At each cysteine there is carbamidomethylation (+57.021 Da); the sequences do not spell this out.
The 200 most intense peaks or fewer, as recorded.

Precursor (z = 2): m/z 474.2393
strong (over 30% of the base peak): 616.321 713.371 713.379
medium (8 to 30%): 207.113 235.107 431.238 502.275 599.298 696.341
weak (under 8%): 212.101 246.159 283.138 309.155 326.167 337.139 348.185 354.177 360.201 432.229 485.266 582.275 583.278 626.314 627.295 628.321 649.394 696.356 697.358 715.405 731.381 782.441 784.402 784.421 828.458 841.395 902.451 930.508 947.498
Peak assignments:
  207.113 a2
  235.107 b2
  246.159 y2
  354.177 int. APNA
  360.201 y3
  431.238 y4
  502.275 y5
  599.298 y6-NH3
  616.321 y6
  696.341 y7-NH3
  713.371 y7
  784.402 y8
Candidates, best first:
* YAPNAANAR	secure
Modifications: none | Mass error: +2.1 ppm | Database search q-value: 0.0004 | Observed mass: 946.464 Da

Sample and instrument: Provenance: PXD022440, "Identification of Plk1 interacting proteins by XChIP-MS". organism=Xenopus laevis. The sample: material: chromatin immunoprecipitate from sperm nuclei replicated in egg extract; extract: formaldehyde cross-linked chromatin immunoprecipitation, in-gel tryptic digest. Digestion was done with trypsin. What were the spectra measured on? TripleTOF 4600.